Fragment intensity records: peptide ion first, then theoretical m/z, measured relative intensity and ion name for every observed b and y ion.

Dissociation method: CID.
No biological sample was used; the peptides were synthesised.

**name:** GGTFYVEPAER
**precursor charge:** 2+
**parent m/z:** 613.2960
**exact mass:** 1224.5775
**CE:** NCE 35
mz  Height  assignment
175.119  1  y(1)
216.098  3  b(3)
301.151  1  y(5)^2
304.162  1  y(2)
363.166  10  b(4)
375.199  1  y(3)
432.217  1  y(7)^2
472.251  77  y(4)
505.751  14  y(8)^2
526.230  33  b(5)
556.275  8  y(9)^2
584.785  1  y(10)^2
601.294  100  y(5)
625.298  21  b(6)
700.362  81  y(6)
754.341  41  b(7)
851.393  2  b(8)
863.426  73  y(7)
922.430  1  b(9)
1010.494  7  y(8)
1051.473  7  b(10)
$$$$

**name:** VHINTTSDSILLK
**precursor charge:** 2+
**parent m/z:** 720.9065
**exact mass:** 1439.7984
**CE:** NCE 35
mz  Height  assignment
237.135  31  b(2)
260.197  3  y(2)
350.219  26  b(3)
373.281  5  y(3)
377.198  1  b(7)^2
388.232  1  y(7)^2
464.262  7  b(4)
478.228  2  b(9)^2
486.365  3  y(4)
489.279  1  y(9)^2
534.770  1  b(10)^2
546.301  1  y(10)^2
565.309  7  b(5)
573.397  18  y(5)
591.312  4  b(11)^2
647.854  7  b(12)^2
666.357  5  b(6)
671.372  44  y(12)^2
688.424  6  y(6)
753.389  2  b(7)
775.456  11  y(7)
868.416  14  b(8)
876.504  19  y(8)
955.448  3  b(9)
977.551  21  y(9)
1068.532  10  b(10)
1091.594  69  y(10)
1181.616  14  b(11)
1204.678  100  y(11)
1294.700  12  b(12)
$$$$

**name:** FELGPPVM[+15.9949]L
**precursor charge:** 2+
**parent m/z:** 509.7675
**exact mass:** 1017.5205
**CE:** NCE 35
mz  Height  assignment
277.118  34  b(2)
279.137  78  y(2)
378.206  17  y(3)
390.202  43  b(3)
447.224  47  b(4)
475.258  19  y(4)
544.277  10  b(5)
572.311  68  y(5)
629.333  66  y(6)
641.329  5  b(6)
740.398  100  b(7)
742.417  19  y(7)
871.459  3  y(8)
887.433  78  b(8)
$$$$

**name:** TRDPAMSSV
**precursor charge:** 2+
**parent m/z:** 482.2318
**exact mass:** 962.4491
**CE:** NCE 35
mz  Height  assignment
205.118  30  y(2)
235.622  1  b(4)^2
258.156  7  b(2)
271.140  1  b(5)^2
292.150  40  y(3)
336.660  2  b(6)^2
373.183  7  b(3)
380.176  8  b(7)^2
423.692  87  b(8)^2
470.236  3  b(4)
494.228  1  y(5)
541.273  19  b(5)
591.281  5  y(6)
672.313  100  b(6)
706.308  10  y(7)
759.345  54  b(7)
846.377  31  b(8)
$$$$

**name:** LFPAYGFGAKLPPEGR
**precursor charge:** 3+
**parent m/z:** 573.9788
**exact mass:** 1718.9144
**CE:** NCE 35
mz  Height  assignment
175.119  1  y(1)
181.095  1  y(3)^2
232.140  1  y(2)
261.160  8  b(2)
278.148  1  y(5)^2
334.690  1  y(6)^2
361.183  1  y(3)
398.737  1  y(7)^2
429.250  1  b(4)
434.256  1  y(8)^2
458.236  3  y(4)
526.782  3  b(10)^2
536.301  17  y(10)^2
555.289  40  y(5)
564.812  34  y(11)^2
583.324  1  b(11)^2
592.313  1  b(5)
631.850  2  b(12)^2
646.343  2  y(12)^2
649.334  2  b(6)
668.373  3  y(6)
680.377  2  b(13)^2
681.862  7  y(13)^2
730.388  100  y(14)^2
744.898  2  b(14)^2
773.409  2  b(15)^2
796.403  6  b(7)
796.468  6  y(7)
853.424  1  b(8)
867.505  1  y(8)
924.461  1  b(9)
924.526  1  y(9)
1165.641  1  b(11)
1359.746  1  b(13)
1362.716  2  y(13)
1459.769  1  y(14)
1488.789  1  b(14)
$$$$

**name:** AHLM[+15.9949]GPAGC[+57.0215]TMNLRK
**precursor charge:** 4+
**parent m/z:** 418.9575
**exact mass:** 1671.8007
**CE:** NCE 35
mz  Height  assignment
139.438  1  y(3)^3
147.113  4  y(1)
152.111  1  y(2)^2
177.452  1  y(4)^3
209.103  5  b(2)
221.132  2  y(5)^3
235.115  8  b(4)^2
263.626  10  b(5)^2
303.214  3  y(2)
308.158  5  y(7)^3
312.152  18  b(6)^2
322.187  6  b(3)
327.165  6  y(8)^3
331.194  3  y(5)^2
347.671  18  b(7)^2
376.181  13  b(8)^2
381.718  7  y(6)^2
383.195  93  y(10)^3
402.202  24  y(11)^3
461.733  7  y(7)^2
469.223  10  b(4)
488.909  8  y(13)^3
490.244  100  y(8)^2
506.721  54  b(10)^2
509.572  4  b(14)^3
525.763  51  y(9)^2
526.244  94  b(5)
530.341  4  y(4)
534.595  4  y(14)^3
572.241  4  b(11)^2
574.289  40  y(10)^2
602.800  27  y(11)^2
629.262  1  b(12)^2
661.381  1  y(5)
676.318  1  y(12)^2
685.804  1  b(13)^2
694.334  2  b(7)
751.356  2  b(8)
762.429  1  y(6)
763.855  1  b(14)^2
911.386  1  b(9)
1012.434  1  b(10)
$$$$

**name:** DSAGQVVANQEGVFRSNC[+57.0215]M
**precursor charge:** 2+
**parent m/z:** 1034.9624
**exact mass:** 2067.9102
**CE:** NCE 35
mz  Height  assignment
310.089  6  y(2)
331.125  1  b(4)
424.132  6  y(3)
459.183  5  b(5)
511.164  10  y(4)
550.237  1  y(9)^2
558.252  17  b(6)
614.266  1  y(10)^2
657.320  24  b(7)
667.265  53  y(5)
671.287  1  y(11)^2
728.357  16  b(8)
756.340  4  y(13)^2
779.884  4  b(15)^2
805.874  4  y(14)^2
814.333  95  y(6)
823.400  6  b(16)^2
842.400  9  b(9)
869.904  15  y(15)^2
880.422  8  b(17)^2
898.414  19  y(16)^2
913.402  16  y(7)
933.933  23  y(17)^2
960.437  67  b(18)^2
970.423  96  y(8)
970.459  96  b(10)
977.449  22  y(18)^2
1099.466  48  y(9)
1099.501  48  b(11)
1156.523  6  b(12)
1227.525  23  y(10)
1255.591  27  b(13)
1341.567  59  y(11)
1402.660  17  b(14)
1412.604  100  y(12)
1511.673  52  y(13)
1558.761  36  b(15)
1610.741  18  y(14)
1645.793  11  b(16)
1738.800  1  y(15)
1759.836  9  b(17)
1795.821  1  y(16)
1866.859  1  y(17)
$$$$

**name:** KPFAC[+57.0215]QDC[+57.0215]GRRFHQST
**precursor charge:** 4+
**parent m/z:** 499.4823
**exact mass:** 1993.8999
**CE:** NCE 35
mz  Height  assignment
187.115  1  b(3)^2
207.098  7  y(2)
222.634  1  b(4)^2
226.155  11  b(2)
236.611  1  y(4)^2
259.133  1  y(6)^3
302.649  4  b(5)^2
330.174  2  y(8)^3
335.156  6  y(3)
373.223  4  b(3)
383.517  1  y(9)^3
388.196  1  y(6)^2
421.860  3  y(10)^3
444.261  32  b(4)
459.549  13  b(11)^3
464.546  5  y(11)^3
466.246  100  y(7)^2
472.215  10  y(4)
504.207  2  b(8)^2
508.571  2  b(12)^3
532.718  1  b(9)^2
541.569  4  y(13)^3
574.773  46  y(9)^2
604.291  13  b(5)
619.283  2  y(5)
688.819  11  b(11)^2
696.315  28  y(11)^2
732.350  3  b(6)
762.353  1  b(12)^2
775.385  1  y(6)
776.331  15  y(12)^2
811.849  48  y(13)^2
830.883  16  b(13)^2
847.377  18  b(7)
885.383  16  y(14)^2
931.486  1  y(7)
938.428  1  b(15)^2
988.507  1  y(8)
1007.407  1  b(8)
1064.429  1  b(9)
1148.538  1  y(9)
$$$$

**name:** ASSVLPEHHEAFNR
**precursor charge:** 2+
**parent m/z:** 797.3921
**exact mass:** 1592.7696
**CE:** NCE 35
mz  Height  assignment
246.108  1  b(3)
289.162  1  y(2)
345.177  1  b(4)
411.211  1  b(8)^2
436.230  4  y(3)
455.718  9  y(7)^2
458.261  3  b(5)
479.741  1  b(9)^2
507.267  8  y(4)
520.239  1  y(8)^2
555.314  1  b(6)
568.765  47  y(9)^2
625.307  15  y(10)^2
636.310  13  y(5)
653.315  1  b(12)^2
674.841  10  y(11)^2
684.356  2  b(7)
710.336  6  b(13)^2
718.357  19  y(12)^2
773.369  36  y(6)
821.415  11  b(8)
910.428  18  y(7)
958.474  3  b(9)
1039.470  5  y(8)
1087.517  8  b(10)
1136.523  100  y(9)
1158.554  5  b(11)
1249.607  13  y(10)
1305.622  3  b(12)
1348.676  1  y(11)
$$$$

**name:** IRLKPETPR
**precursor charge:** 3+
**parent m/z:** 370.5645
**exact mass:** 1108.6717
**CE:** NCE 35
mz  Height  assignment
136.589  1  y(2)^2
175.119  10  y(1)
187.113  1  y(3)^2
192.142  1  b(3)^2
256.189  5  b(4)^2
270.192  17  b(2)
272.172  18  y(2)
300.161  100  y(5)^2
304.716  16  b(5)^2
373.219  8  y(3)
383.277  8  b(3)
419.761  8  b(7)^2
420.751  3  y(7)^2
468.287  4  b(8)^2
498.801  2  y(8)^2
502.262  26  y(4)
511.371  72  b(4)
599.315  32  y(5)
608.424  1  b(5)
727.410  1  y(6)
737.467  1  b(6)
838.515  1  b(7)
840.494  1  y(7)
935.567  1  b(8)
$$$$

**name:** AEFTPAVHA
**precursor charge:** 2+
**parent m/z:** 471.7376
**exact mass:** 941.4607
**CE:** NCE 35
mz  Height  assignment
199.113  1  y(4)^2
201.087  41  b(2)
227.114  4  y(2)
247.640  3  y(5)^2
298.164  1  y(6)^2
326.182  1  y(3)
348.155  13  b(3)
371.698  18  y(7)^2
397.219  2  y(4)
427.214  7  b(8)^2
436.219  2  y(8)^2
449.203  33  b(4)
494.272  66  y(5)
546.256  1  b(5)
595.320  33  y(6)
617.293  1  b(6)
716.361  4  b(7)
742.388  100  y(7)
853.420  1  b(8)
871.431  1  y(8)
$$$$

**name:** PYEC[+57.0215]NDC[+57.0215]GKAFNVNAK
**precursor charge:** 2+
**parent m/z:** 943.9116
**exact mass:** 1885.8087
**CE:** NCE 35
mz  Height  assignment
332.193  17  y(3)
390.166  17  b(3)
431.261  11  y(4)
446.256  1  y(8)^2
545.304  21  y(5)
550.197  13  b(4)
554.782  4  y(10)^2
598.229  5  b(10)^2
612.296  3  y(11)^2
664.240  7  b(5)
669.317  14  y(12)^2
671.763  6  b(11)^2
692.373  38  y(6)
728.785  8  b(12)^2
749.332  51  y(13)^2
763.410  79  y(7)
778.319  18  b(13)^2
779.266  89  b(6)
813.854  35  y(14)^2
835.340  16  b(14)^2
870.859  39  b(15)^2
891.505  23  y(8)
895.385  44  y(15)^2
948.526  5  y(9)
996.319  8  b(8)
1108.557  100  y(10)
1124.414  42  b(9)
1195.451  24  b(10)
1223.584  21  y(11)
1337.627  20  y(12)
1342.519  32  b(11)
1456.562  15  b(12)
1497.657  17  y(13)
1555.630  32  b(13)
1626.700  8  y(14)
1669.673  6  b(14)
1740.710  2  b(15)
1789.763  1  y(15)
$$$$

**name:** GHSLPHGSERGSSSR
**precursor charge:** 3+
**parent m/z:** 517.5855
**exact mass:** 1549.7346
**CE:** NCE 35
mz  Height  assignment
175.095  1  y(3)^2
175.119  1  y(1)
195.088  12  b(2)
198.106  1  b(4)^2
247.122  1  y(5)^2
262.151  1  y(2)
282.120  4  b(3)
315.161  1  b(6)^2
325.172  2  y(6)^2
349.183  1  y(3)
387.188  1  b(8)^2
389.694  1  y(7)^2
395.204  3  b(4)
433.210  1  y(8)^2
451.709  1  b(9)^2
461.720  3  y(9)^2
492.257  1  b(5)
493.237  1  y(5)
530.250  2  y(10)^2
558.271  1  b(11)^2
578.776  52  y(11)^2
629.315  1  b(6)
635.318  56  y(12)^2
645.303  1  b(13)^2
649.338  1  y(6)
678.834  100  y(13)^2
686.337  1  b(7)
688.819  1  b(14)^2
747.364  1  y(14)^2
773.369  1  b(8)
865.412  1  y(8)
902.411  1  b(9)
922.434  1  y(9)
1059.493  1  y(10)
$$$$

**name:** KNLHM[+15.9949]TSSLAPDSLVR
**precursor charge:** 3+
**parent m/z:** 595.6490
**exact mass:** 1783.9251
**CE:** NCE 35
mz  Height  assignment
175.119  1  y(1)
194.139  1  y(3)^2
243.145  1  b(2)
247.148  1  b(4)^2
274.187  6  y(2)
295.169  1  y(5)^2
320.665  1  b(5)^2
343.695  23  y(6)^2
356.229  1  b(3)
371.189  3  b(6)^2
379.214  5  y(7)^2
387.271  1  y(3)
414.705  5  b(7)^2
435.756  1  y(8)^2
458.221  7  b(8)^2
474.303  12  y(4)
479.272  1  y(9)^2
493.288  5  b(4)
514.763  22  b(9)^2
522.788  1  y(10)^2
550.282  80  b(10)^2
573.312  3  y(11)^2
589.330  5  y(5)
640.324  1  b(5)
646.829  1  y(12)^2
656.322  3  b(12)^2
686.383  100  y(6)
699.838  1  b(13)^2
715.359  2  y(13)^2
741.371  2  b(6)
756.380  2  b(14)^2
757.420  25  y(7)
771.901  2  y(14)^2
805.914  2  b(15)^2
828.403  13  b(7)
828.922  13  y(15)^2
870.504  5  y(8)
915.435  1  b(8)
957.536  4  y(9)
1028.519  3  b(9)
1044.568  1  y(10)
1099.556  9  b(10)
1145.616  1  y(11)
1196.609  1  b(11)
1292.651  1  y(12)
$$$$